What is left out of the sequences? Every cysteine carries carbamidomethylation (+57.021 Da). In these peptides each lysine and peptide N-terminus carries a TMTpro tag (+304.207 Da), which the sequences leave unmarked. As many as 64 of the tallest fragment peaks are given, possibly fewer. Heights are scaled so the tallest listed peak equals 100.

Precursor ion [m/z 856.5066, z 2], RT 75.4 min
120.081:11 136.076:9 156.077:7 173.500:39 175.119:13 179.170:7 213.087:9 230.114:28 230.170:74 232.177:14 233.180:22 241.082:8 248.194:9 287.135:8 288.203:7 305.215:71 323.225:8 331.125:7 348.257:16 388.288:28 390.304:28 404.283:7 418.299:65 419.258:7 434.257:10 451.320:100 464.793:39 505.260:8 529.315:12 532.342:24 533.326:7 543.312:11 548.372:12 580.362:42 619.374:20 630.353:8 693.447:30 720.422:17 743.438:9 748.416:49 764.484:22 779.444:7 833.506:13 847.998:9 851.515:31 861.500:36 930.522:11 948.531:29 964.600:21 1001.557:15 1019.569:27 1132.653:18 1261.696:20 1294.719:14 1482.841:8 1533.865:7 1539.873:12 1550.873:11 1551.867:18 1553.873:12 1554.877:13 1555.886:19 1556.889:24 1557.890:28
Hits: {"LNSELSALEK": "near certain"}
Precursor mass error: -1.5 ppm
Matched intensity: 54%
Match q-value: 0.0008
Organism: Rattus norvegicus
Assigned peaks: 305.215 (cleaved tag) | 331.125 (int NSE) | 390.304 (a1) | 418.299 (b1) | 451.320 (y1) | 532.342 (b2) | 580.362 (y2) | 619.374 (b3) | 693.447 (y3) | 720.422 (a4) | 748.416 (b4) | 764.484 (y4) | 833.506 (y5-H2O) | 847.998 (prec-NH3++) | 851.515 (y5) | 861.500 (b5) | 930.522 (b6-H2O) | 948.531 (b6) | 964.600 (y6) | 1001.557 (b7-H2O) | 1019.569 (b7) | 1132.653 (b8) | 1261.696 (b9) | 1294.719 (y9)

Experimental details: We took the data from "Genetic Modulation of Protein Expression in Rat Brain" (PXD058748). The origin of the sample is Rattus norvegicus. Recorded for this sample: material: whole brain. Cleaved with trypsin. Instrument used: Orbitrap Fusion. Fragmentation used: HCD.